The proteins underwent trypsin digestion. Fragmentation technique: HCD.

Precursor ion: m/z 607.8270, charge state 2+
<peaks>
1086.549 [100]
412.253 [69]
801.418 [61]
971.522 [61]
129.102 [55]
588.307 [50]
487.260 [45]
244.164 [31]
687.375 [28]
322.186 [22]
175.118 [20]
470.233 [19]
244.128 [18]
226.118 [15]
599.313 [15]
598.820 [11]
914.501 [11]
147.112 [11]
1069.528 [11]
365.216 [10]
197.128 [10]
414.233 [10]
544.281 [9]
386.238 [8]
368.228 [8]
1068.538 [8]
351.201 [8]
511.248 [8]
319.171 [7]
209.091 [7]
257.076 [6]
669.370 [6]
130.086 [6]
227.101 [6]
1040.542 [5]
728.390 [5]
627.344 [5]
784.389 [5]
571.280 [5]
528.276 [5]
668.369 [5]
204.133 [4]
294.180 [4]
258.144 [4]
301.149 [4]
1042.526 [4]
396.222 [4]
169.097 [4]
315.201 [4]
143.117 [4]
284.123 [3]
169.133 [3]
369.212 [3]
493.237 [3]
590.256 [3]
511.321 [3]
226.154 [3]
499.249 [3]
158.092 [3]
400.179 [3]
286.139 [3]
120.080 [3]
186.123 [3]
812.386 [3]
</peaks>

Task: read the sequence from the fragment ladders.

The precursor has m/z 607.8270 and charge 2+, which gives a neutral mass of 1213.639 Da.

y series, reading in from the C-terminus, initial value water plus a proton (19.018):
y1 175.118: +156.100 = R
y ion 487.260: +312.142 = unidentified residues
y ion 588.307: +101.047 = T
y ion 687.375: +99.068 = V
y ion 801.418: +114.043 = N
y ion 914.501: +113.083 = L/I
y ion 971.522: +57.021 = G
y ion 1086.549: +115.027 = perhaps D
Gap from the last y ion to MH+: 128.10 = K

b ladder, read from the N-terminal end, beginning with a proton (1.007):
b2 244.128: +243.121 = possibly D + K, or G + W, or R + S
b3 301.149: +57.021 = G
b4 414.233: +113.084 = L/I
b5 528.276: +114.043 = N
b6 627.344: +99.068 = V
b7 728.390: +101.046 = T
b ion 1040.542: +312.152 = unidentified residues
Taking water and the last b ion from MH+ leaves 156.09 = R

The steps fix K{115.027}GLNVT{312.152}R, where a mass stands for residues that they leave open. Read L as L or I.

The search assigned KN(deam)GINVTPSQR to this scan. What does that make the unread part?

N(deam) weighs 115.027, for the gap of 115.027.
PSQ weighs 312.143, for the gap of 312.152.
The whole peptide comes to 1213.641 Da, against 1213.639 measured.

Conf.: almost certain, 99%
Explained peaks:
158.092: y_1-NH3
175.118: y_1
226.118: b_2-H2O
227.101: b_2-NH3
244.128: b_2
284.123: b_3-NH3
286.139: int N(deam)GI
301.149: b_3
386.238: a_4
396.222: b_4-H2O
400.179: int N(deam)GIN
414.233: b_4
470.233: y_4-NH3
487.260: y_4
511.248: b_5-NH3
528.276: b_5
571.280: y_5-NH3
588.307: y_5
598.820: precursor-H2O++
599.313: precursor-NH3++
627.344: b_6
669.370: y_6-H2O
687.375: y_6
728.390: b_7
784.389: y_7-NH3
801.418: y_7
914.501: y_8
971.522: y_9
1040.542: b_10
1068.538: y_10-H2O
1069.528: y_10-NH3
1086.549: y_10